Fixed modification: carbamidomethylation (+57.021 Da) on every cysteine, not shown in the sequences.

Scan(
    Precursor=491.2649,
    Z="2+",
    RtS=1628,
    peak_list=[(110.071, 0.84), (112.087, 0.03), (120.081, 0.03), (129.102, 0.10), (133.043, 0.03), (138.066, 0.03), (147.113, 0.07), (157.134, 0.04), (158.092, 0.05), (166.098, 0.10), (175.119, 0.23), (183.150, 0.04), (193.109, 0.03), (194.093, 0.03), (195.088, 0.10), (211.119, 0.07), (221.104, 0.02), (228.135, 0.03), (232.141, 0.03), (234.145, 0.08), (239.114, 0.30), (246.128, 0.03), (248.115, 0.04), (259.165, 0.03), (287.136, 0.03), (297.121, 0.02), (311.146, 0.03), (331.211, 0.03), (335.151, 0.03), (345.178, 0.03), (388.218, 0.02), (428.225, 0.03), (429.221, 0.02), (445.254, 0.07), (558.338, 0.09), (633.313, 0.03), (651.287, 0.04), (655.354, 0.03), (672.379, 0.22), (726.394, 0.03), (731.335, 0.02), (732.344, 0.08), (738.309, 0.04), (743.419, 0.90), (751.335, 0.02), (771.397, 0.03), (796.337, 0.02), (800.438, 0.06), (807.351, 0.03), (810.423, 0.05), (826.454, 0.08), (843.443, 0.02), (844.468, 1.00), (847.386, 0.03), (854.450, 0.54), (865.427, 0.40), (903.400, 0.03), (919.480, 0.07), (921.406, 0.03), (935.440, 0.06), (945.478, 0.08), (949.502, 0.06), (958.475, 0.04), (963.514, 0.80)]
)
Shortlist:
* HTANINVGR	very high
Molecular formula: C40H68N16O13; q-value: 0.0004; Source protein: Alpha-carbonic anhydrase domain-containing protein (g.42336, A0A1B6GVU7); Position in protein: 328-336; Precursor neutral mass: 980.515 Da; Order not shown by the fragments: none
Fragment ions:
175.119  y1
232.141  y2
331.211  y3
445.254  y4
558.338  y5
672.379  y6
743.419  y7
844.468  y8
239.114  b2
158.092  y1-NH3
428.225  y4-NH3
655.354  y6-NH3
726.394  y7-NH3
826.454  y8-H2O
221.104  b2-H2O
633.313  b6-H2O
211.119  a2
228.135  int. NI
287.136  int. TAN
110.071  imm H
112.087  imm R-NH3

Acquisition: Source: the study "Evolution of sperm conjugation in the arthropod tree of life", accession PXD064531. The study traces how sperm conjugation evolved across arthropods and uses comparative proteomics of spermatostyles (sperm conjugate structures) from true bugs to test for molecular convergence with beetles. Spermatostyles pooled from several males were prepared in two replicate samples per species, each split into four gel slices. Protease for the digest: trypsin. Which instrument? Orbitrap Fusion Lumos.